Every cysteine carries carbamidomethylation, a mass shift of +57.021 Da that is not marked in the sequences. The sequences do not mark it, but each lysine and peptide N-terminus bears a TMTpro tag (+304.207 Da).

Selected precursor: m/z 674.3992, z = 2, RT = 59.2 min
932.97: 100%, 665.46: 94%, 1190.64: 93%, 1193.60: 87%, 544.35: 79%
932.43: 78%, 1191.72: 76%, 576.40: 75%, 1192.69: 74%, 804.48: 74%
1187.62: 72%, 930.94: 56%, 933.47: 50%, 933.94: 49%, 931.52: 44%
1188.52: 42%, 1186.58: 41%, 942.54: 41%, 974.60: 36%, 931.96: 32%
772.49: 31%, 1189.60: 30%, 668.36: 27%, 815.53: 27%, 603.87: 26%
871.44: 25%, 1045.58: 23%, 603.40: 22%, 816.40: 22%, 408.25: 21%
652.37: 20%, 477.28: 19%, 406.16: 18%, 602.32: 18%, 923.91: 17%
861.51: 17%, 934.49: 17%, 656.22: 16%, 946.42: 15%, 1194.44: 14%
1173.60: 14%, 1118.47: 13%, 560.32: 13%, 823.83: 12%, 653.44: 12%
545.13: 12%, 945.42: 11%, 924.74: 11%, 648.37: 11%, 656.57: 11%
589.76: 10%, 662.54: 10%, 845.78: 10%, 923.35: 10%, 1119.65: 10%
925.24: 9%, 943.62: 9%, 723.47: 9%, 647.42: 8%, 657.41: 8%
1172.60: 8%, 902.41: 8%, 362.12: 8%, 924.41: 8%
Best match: TAVVEGLAQR
ID confidence: very high
PTMs: only the fixed ones
Formula: C52[13C]7H103N15[15N]2O18
Precursor error: -0.3 ppm
Intensity explained: 29%
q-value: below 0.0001
From protein: Chaperone protein ClpB (clpB, A0A291QCB4)
Position in protein: 214-223
Precursor neutral mass: 1346.784 Da
Order taken from the database: V4-E5
Fragment matches: y5 = 544.35, y7 +VE = 772.49, y8 +V = 871.44, y9 +A = 942.54, b1 +T = 406.16, b2 +A = 477.28, b3 +V = 576.40, b5 +VE = 804.48, b6 +G = 861.51, b7 +L = 974.60, b8 +A = 1045.58, b9 +Q = 1173.60, a4 = 647.42, precursor-H2O²⁺ = 665.46, y9 isotope = 943.62

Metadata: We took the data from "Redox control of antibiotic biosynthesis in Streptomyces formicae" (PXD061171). This one is from Streptomyces formicae. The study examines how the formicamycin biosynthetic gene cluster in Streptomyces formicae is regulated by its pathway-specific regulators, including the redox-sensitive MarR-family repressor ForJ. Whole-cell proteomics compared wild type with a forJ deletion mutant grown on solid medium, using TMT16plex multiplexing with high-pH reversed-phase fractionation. Recorded for this sample: material: whole-cell biomass; medium: SFM agar; time: 5 days growth. The proteins were cleaved with trypsin. The measurements used Orbitrap Eclipse as the mass spectrometer and CID for fragmentation. Expect fragment mass errors of up to 0.5 m/z.